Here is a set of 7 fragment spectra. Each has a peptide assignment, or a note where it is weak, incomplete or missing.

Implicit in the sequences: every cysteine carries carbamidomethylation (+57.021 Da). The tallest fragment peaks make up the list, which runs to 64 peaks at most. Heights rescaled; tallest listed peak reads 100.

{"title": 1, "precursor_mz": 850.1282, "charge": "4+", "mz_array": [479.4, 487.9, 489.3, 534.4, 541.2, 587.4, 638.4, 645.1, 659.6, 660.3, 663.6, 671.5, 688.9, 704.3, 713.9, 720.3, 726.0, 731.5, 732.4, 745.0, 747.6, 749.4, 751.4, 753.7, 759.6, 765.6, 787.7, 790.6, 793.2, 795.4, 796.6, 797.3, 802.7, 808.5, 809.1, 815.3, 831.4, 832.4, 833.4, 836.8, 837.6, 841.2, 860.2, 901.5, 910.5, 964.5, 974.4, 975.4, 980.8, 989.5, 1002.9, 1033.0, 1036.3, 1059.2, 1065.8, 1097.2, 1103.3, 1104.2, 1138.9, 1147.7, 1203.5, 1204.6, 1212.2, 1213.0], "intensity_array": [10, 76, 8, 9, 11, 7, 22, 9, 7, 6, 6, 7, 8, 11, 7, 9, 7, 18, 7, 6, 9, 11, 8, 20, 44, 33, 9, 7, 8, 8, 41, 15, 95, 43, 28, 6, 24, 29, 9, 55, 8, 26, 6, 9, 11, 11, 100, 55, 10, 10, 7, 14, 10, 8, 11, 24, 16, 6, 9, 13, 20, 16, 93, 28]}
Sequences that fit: unidentified

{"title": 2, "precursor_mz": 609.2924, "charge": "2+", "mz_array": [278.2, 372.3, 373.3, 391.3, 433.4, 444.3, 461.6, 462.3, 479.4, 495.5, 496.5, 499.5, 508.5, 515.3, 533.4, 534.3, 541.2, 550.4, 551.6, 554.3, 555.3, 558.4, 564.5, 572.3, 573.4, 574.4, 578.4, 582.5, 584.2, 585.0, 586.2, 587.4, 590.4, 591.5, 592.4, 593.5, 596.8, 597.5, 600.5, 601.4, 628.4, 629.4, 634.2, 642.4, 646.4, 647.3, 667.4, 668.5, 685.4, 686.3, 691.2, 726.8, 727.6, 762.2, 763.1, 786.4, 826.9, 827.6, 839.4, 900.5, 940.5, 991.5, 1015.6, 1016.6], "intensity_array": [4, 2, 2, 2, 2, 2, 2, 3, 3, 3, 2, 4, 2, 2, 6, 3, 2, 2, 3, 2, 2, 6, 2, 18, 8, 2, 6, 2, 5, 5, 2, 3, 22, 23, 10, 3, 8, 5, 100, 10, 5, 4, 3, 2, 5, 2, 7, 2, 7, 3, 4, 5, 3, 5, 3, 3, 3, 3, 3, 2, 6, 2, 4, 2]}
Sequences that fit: not identified

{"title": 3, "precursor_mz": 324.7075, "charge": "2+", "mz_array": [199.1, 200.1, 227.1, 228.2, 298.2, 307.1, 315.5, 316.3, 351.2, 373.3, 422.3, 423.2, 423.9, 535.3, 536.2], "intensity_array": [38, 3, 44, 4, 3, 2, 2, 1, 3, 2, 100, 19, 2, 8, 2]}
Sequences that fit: none found

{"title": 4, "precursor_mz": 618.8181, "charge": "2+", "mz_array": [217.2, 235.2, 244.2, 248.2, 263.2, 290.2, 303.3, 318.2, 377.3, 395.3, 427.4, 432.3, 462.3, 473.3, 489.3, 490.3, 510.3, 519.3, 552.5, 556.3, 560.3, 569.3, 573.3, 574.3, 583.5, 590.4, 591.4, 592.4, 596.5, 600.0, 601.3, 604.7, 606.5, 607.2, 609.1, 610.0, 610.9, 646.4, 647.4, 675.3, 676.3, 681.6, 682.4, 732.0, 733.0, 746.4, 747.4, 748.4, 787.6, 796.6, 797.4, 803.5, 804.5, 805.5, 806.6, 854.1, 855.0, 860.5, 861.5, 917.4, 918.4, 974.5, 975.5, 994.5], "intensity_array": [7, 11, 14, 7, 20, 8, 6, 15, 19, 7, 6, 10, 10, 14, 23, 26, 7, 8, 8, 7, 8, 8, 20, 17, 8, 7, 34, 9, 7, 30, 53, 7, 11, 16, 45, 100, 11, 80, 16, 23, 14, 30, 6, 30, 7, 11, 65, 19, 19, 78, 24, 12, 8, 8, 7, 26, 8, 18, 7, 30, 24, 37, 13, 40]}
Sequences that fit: unknown

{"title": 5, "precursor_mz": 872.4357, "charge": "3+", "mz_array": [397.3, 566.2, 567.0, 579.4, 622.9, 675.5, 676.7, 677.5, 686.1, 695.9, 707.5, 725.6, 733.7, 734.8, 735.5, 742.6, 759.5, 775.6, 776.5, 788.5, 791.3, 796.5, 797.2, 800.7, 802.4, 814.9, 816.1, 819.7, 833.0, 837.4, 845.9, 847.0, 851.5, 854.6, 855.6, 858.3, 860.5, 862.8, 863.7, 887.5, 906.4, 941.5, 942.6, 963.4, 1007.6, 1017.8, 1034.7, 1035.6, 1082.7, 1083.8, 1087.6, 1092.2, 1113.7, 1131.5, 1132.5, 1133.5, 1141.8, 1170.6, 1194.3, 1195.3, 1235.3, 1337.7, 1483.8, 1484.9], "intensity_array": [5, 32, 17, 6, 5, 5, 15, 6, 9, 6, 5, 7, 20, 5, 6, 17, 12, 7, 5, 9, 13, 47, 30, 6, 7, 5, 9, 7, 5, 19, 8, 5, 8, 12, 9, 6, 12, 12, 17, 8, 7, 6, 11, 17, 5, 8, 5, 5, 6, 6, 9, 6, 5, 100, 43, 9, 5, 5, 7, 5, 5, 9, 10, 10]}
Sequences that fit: no peptide assigned

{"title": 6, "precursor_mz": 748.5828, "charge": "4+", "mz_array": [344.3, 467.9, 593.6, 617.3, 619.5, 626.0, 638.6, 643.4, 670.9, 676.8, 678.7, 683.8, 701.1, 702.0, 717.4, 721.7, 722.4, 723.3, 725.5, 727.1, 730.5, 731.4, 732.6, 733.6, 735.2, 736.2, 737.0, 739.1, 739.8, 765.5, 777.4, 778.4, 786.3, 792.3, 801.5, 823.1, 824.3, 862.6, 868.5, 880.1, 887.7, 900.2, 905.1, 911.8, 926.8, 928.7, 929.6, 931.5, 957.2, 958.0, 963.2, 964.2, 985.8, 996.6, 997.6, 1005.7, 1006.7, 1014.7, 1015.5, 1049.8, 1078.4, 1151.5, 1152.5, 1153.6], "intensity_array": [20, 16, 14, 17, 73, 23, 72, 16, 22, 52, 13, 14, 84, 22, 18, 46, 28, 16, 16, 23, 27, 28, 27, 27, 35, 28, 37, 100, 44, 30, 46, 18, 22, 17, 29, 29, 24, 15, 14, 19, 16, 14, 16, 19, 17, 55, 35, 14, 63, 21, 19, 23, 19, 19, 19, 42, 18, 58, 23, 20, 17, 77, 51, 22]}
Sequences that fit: unknown

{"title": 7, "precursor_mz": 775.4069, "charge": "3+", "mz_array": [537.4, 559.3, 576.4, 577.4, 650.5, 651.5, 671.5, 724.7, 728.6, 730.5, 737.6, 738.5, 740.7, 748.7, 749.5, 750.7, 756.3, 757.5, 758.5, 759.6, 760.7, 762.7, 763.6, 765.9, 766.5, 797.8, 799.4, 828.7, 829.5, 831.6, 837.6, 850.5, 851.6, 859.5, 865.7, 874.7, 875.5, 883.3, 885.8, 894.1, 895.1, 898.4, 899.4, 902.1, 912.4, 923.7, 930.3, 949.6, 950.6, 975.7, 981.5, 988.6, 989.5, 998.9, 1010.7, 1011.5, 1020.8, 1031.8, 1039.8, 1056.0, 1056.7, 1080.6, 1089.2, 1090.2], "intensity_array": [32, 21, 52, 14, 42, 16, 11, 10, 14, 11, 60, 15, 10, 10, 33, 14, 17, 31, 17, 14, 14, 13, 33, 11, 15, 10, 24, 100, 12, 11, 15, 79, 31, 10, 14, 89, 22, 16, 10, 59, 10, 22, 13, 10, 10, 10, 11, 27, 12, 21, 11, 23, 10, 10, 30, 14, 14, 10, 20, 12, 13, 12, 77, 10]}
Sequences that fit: no peptide assigned

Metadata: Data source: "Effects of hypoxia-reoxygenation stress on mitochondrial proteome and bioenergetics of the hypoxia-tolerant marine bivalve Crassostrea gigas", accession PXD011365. This one is from Magallana gigas. Proteins were cut into peptides with trypsin. MS2 resolution: low (0.5 m/z tolerance).